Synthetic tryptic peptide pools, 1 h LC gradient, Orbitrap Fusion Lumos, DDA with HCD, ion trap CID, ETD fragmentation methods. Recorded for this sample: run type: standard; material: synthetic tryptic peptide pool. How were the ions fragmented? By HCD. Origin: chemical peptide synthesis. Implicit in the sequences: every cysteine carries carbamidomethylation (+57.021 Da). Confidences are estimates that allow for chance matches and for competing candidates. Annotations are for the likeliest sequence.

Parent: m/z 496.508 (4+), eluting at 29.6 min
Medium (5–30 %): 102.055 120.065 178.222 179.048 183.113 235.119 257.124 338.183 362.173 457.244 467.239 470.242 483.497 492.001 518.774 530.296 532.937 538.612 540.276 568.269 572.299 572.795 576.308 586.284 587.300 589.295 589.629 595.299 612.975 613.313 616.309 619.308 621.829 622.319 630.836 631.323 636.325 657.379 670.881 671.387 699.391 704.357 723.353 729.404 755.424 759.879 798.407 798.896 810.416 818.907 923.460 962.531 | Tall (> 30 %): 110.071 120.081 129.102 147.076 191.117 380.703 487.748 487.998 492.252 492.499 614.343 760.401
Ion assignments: 120.065 (y1 +T), 257.124 (y2 +H), 457.244 (y4 +SI), 586.284 (y5 +E), 723.353 (y6 +H), 362.173 (y6++), 923.460 (y8 +TV), 518.774 (y9++ +L), 587.300 (y10++ +H), 704.357 (y12++ +FS), 818.907 (y14++ +TQ), 595.299 (y15+++ +F), 576.308 (b5), 810.416 (b7 +FS), 630.836 (b11++), 538.612 (b14+++ +HES), 102.055 (y1-H2O), 568.269 (y5-H2O), 759.879 (y13-NH3++), 183.113 (b2-NH3), 572.299 (b10-H2O++), 572.795 (b10-NH3++), 621.829 (b11-H2O++), 622.319 (b11-NH3++), 798.407 (b14-H2O++), 798.896 (b14-NH3++), 492.001 (p-H2O++++), 492.252 (p-NH3++++), 338.183 (internal SHL), 110.071 (H immonium), 120.081 (F immonium), 492.499 (p-NH3++++ 13C)
Best candidate: KAFTQFSHLTVHESIHT, very high, 99%
PTMs: none
Elemental formula: C90H135N25O26
Calculated mass: 1982.0010 Da
Matched intensity: 50%
Cleavages seen: 12 of 16
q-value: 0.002
Peptide ends: one end was not made by the enzyme